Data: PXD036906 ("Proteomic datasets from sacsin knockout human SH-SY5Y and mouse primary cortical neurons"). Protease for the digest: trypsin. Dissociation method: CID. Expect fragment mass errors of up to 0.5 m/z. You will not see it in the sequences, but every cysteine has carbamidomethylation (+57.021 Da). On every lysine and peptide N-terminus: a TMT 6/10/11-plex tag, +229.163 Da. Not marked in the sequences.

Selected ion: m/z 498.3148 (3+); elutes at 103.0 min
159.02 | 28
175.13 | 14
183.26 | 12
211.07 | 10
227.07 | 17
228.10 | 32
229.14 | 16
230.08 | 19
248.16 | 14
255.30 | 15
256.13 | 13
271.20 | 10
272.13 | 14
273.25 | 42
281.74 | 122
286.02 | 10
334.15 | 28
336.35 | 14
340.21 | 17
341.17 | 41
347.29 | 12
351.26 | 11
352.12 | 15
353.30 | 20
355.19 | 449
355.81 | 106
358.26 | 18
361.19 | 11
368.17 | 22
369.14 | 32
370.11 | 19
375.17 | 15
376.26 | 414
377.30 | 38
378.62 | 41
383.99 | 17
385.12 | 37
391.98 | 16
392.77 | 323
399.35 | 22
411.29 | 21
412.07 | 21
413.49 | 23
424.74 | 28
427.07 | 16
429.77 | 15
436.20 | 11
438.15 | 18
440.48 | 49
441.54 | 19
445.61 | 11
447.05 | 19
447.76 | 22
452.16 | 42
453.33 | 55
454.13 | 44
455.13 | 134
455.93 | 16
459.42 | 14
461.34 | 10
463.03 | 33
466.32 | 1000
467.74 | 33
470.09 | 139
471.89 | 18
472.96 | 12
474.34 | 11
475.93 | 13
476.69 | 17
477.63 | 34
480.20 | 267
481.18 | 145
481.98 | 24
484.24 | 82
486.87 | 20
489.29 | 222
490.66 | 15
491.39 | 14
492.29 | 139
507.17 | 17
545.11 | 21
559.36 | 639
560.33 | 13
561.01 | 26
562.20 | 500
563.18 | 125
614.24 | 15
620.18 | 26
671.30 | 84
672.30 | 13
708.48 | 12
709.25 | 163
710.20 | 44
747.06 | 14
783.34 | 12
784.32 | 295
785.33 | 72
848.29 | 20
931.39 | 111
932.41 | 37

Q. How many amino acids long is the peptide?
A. Peptide length = 9 residues.

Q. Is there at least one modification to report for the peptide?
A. No, none to report.

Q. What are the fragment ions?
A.
  159.02 imm(W)
  281.74 y2++
  355.19 y3++
  376.26 y1
  377.30 y1 M+1
  392.77 b6++
  466.32 b7++
  492.29 p-H2O+++
  559.36 b8++
  562.20 y2
  563.18 y2 M+1
  671.30 b5
  672.30 b5 M+1
  709.25 y3
  710.20 y3 M+1
  784.32 b6
  785.33 b6 M+1
  931.39 b7
  932.41 b7 M+1

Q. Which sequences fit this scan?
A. TGLLGIFWK, 0.99